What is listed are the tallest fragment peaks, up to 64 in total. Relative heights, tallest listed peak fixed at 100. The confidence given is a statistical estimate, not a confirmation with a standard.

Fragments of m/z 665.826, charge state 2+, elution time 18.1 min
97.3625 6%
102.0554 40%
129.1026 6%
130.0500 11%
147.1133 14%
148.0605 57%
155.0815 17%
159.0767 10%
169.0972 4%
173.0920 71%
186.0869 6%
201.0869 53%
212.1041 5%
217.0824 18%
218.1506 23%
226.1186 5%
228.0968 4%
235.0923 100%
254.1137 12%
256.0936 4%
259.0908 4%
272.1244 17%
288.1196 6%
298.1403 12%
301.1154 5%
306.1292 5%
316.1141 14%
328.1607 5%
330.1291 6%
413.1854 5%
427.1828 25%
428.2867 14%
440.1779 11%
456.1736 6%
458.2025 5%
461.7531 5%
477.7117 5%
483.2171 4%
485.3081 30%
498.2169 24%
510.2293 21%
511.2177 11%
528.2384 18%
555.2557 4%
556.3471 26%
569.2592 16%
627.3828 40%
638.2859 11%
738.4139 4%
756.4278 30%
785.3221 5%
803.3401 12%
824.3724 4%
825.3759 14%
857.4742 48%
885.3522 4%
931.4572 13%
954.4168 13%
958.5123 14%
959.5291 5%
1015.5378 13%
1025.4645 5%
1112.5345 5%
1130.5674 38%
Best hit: AEDGTTEAAGPIAK (very high)
Modifications: none
Chemical formula: C55H91N15O23
Matched intensity: 50%
From protein: Aspartate--tRNA(Asp/Asn) ligase (aspS, A1B431)
Residues: 362-375
Organism: Paracoccus denitrificans
Observed mass: 1329.637 Da
Order taken from the database: A1-E2, P11-I12
Fragment annotation: 147.1133 [y1]; 218.1506 [y2]; 428.2867 [y4]; 485.3081 [y5]; 556.3471 [y6]; 627.3828 [y7]; 756.4278 [y8]; 857.4742 [y9]; 958.5123 [y10]; 1015.5378 [y11]; 1130.5674 [y12]; 201.0869 [b2]; 316.1141 [b3]; 129.1026 [y1-H2O]; 738.4139 [y8-H2O]; 456.1736 [b5-H2O]; 885.3522 [b10-H2O]; 173.0920 [a2]; 288.1196 [a3]; 155.0815 [int(GP)]; 159.0767 [int(GT)]; 226.1186 [int(AGP)]; 102.0554 [E immonium]
Probable second peptide in the scan: EAAANAPAEEAASE/2 at m/z 665.79, with 148.0605 [y1]; 235.0923 [y2]; 272.1244 [b3]; 306.1292 [y3]; 528.2384 [b6]; 803.3401 [y8]; 825.3759 [b9]; 954.4168 [b10]

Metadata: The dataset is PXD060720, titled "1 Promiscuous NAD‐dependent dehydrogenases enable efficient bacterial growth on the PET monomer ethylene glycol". Organism(s): Paracoccus denitrificans SD1. Sample conditions: material: cells. Proteolysis: trypsin. Instrument used: Orbitrap Exploris 480. Fragmentation used: HCD.